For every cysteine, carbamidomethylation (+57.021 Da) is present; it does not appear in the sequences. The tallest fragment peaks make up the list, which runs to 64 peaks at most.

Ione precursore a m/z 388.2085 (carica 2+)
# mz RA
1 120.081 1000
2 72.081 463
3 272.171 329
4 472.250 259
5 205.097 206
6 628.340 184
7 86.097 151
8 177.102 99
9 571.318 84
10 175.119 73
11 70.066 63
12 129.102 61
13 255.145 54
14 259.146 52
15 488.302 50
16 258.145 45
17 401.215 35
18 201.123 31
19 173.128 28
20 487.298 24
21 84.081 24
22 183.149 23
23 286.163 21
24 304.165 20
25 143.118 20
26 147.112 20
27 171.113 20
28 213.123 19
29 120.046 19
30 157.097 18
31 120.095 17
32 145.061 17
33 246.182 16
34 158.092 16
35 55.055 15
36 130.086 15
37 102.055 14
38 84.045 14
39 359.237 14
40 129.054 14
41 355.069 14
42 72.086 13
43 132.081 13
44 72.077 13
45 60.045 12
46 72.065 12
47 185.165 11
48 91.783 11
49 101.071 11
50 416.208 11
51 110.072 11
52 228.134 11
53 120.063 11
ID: FGVAEPR
P(correct): 0.99
Also possible: -
Modifications: none
Elemental formula: C35H54N10O10
Monoisotopic mass: 774.4024 Da
Precursor error: +0.0 ppm
Intensity explained: 81%
Cleavages seen: 6 of 6
Protein match: Cytochrome c oxidase subunit 6C (Cox6c, Q9CPQ1)
Residues: 40-46
Organism: Mus musculus
Residues whose order the peaks leave open: none
Peaks accounted for: 120.081 is F immonium, 72.081 is V immonium, 272.171 is y2, 472.250 is y4, 205.097 is b2, 628.340 is y6, 177.102 is a2, 571.318 is y5, 175.119 is y1, 70.066 is P immonium, 129.102 is int(GV-CO), 255.145 is y2-NH3, 401.215 is y3, 286.163 is y5^2+, 304.165 is b3, 143.118 is int(VA-CO), 171.113 is int(VA), 157.097 is int(GV), 158.092 is y1-NH3, 102.055 is E immonium, 84.045 is E-H2O immonium, 228.134 is int(GVA)

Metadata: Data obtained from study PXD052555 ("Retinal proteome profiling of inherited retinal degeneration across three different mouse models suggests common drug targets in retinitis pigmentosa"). Sample: Mus musculus. Experimental condition: material: retina; genotype: Pde6b rd10 homozygous; health: retinitis pigmentosa model; time: postnatal day 38; setting: dark rearing to postnatal day 28, then cyclic light rearing for 9 days; sex: male. Proteins were cut into peptides with trypsin. Fragmentation was carried out by HCD, with Q Exactive as the instrument.